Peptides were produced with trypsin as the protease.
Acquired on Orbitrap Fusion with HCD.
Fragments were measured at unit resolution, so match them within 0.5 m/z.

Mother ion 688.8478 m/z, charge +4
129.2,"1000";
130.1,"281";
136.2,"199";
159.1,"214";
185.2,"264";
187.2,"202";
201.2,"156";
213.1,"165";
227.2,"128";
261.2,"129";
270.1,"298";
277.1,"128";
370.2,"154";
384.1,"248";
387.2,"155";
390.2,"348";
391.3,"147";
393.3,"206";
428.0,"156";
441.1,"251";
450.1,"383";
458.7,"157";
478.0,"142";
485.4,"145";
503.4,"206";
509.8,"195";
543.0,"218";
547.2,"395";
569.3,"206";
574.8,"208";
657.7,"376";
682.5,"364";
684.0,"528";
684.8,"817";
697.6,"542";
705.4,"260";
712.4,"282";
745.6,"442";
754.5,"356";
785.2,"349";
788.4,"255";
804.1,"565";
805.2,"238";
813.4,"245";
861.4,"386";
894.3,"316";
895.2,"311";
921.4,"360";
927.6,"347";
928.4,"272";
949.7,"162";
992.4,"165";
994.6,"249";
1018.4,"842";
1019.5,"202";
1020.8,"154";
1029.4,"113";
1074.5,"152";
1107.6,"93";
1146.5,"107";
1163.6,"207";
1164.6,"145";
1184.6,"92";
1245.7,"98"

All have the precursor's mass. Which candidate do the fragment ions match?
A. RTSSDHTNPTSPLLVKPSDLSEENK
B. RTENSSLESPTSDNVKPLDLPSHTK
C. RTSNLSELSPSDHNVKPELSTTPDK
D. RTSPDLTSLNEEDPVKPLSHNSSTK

A. How many b and y ions match? 23 for A, 7 for B, 5 for C and 4 for D.

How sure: 99%
Peak assignments: 1018.4 -> y9, 804.1 -> b15²⁺, 697.6 -> b13²⁺, 745.6 -> b21³⁺ or b14-H2O²⁺, 547.2 -> b5, 450.1 -> b8²⁺, 921.4 -> y8, 754.5 -> b14²⁺, 785.2 -> b7 or y14²⁺, 390.2 -> y3, 927.6 -> y17²⁺, 393.3 -> b7²⁺, 503.4 -> b14³⁺, 1019.5 -> y9 M+1, 509.8 -> y9²⁺, 428.0 -> b12³⁺, 1074.5 -> b20²⁺, 261.2 -> y2, 1146.5 -> y10, 1245.7 -> y11